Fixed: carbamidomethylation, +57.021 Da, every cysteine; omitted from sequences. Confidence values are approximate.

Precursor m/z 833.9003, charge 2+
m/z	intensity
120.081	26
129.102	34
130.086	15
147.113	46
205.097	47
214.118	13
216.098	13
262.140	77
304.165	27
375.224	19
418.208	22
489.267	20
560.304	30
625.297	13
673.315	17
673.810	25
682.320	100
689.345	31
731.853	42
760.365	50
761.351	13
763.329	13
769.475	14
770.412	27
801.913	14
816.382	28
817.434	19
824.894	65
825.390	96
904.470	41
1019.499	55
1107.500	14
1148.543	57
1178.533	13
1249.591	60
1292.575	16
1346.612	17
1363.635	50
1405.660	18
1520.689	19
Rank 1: FGVNTEDSKEANIDK (0.99)
Theoretical neutral mass: 1665.7846 Da
Explained intensity: 93%
Species: Bacteroides intestinalis
Assigned peaks:
120.081,imm F
129.102,y1-H2O
130.086,y1-NH3
147.113,y1
205.097,b2
214.118,internal VN
216.098,internal NT
262.140,y2
304.165,b3
375.224,y3
418.208,b4
489.267,y4
560.304,y5
625.297,y11^2+
673.315,y12-H2O^2+
673.810,y12-NH3^2+
682.320,y12^2+
689.345,y6
731.853,y13^2+
760.365,y14^2+
763.329,b7
817.434,y7
824.894,parent-H2O^2+
825.390,parent-NH3^2+
904.470,y8
1019.499,y9
1107.500,b10
1148.543,y10
1178.533,b11
1249.591,y11
1292.575,b12
1346.612,y12-NH3
1363.635,y12
1405.660,b13
1520.689,b14

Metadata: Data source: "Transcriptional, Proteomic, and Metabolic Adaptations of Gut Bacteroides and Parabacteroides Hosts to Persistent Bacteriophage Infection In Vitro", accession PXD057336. enzyme=trypsin. Instrument: Orbitrap Exploris 480; fragmentation: HCD.